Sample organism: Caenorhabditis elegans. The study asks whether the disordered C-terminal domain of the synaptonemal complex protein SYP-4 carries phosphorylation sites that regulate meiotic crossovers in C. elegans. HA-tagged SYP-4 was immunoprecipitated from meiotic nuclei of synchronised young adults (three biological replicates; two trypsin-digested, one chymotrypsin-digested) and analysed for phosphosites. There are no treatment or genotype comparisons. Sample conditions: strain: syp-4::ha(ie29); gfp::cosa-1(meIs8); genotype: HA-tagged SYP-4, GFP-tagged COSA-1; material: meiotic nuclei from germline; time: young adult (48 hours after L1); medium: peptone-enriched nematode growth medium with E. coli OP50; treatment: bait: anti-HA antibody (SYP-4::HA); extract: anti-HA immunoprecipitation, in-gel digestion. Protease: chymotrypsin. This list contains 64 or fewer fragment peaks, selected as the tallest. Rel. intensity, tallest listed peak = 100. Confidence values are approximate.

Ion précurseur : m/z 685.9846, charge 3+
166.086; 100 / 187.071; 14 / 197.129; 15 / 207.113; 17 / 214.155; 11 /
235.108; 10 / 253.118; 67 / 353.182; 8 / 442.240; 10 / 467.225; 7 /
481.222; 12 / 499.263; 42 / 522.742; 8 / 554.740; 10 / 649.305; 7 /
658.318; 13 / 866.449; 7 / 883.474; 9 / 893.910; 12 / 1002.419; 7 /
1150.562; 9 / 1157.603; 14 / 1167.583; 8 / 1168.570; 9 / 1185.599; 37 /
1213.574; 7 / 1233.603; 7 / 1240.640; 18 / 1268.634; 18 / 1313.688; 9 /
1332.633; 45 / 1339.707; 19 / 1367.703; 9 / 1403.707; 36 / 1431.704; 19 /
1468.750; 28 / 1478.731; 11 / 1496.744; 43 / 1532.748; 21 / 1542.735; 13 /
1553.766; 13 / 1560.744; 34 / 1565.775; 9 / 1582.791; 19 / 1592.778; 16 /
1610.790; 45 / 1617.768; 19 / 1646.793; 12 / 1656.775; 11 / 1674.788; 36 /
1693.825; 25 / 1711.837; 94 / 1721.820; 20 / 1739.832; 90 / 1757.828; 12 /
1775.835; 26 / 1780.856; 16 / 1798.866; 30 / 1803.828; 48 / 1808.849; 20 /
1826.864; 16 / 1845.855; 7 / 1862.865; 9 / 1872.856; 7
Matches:
* QVRDLRDSSQM(ox)VEGGESF (0.99)
Mods: oxidation on M11 | Formula: C83H134N26O33S | Explained intensity: 63% | Bond coverage: 10 of 17 | Species: Caenorhabditis elegans | Residues the ladder does not order: Q1-D4, L5-D7, S8-Q10
Interpreted peaks:
ion	m/z
y_1	166.086
y_2-H2O	235.108
y_2	253.118
b_7++	442.240
b_4	499.263
b_7-NH3	866.449
b_7	883.474
b_16-NH3++	893.910
a_10	1157.603
b_10-H2O	1167.583
b_10-NH3	1168.570
b_10	1185.599
b_11-CH4SO	1268.634
b_11	1332.633
b_12-CH4SO	1367.703
a_12	1403.707
b_12	1431.704
b_13-CH4SO	1496.744
a_13	1532.748
b_13-H2O	1542.735
b_14-CH4SO	1553.766
b_13	1560.744
b_15-CH4SO	1610.790
b_14	1617.768
a_15	1646.793
b_15-H2O	1656.775
b_15	1674.788
b_16-CH4SO	1739.832
a_16	1775.835
b_16	1803.828
b_17-CH4SO	1826.864
b_17-H2O	1872.856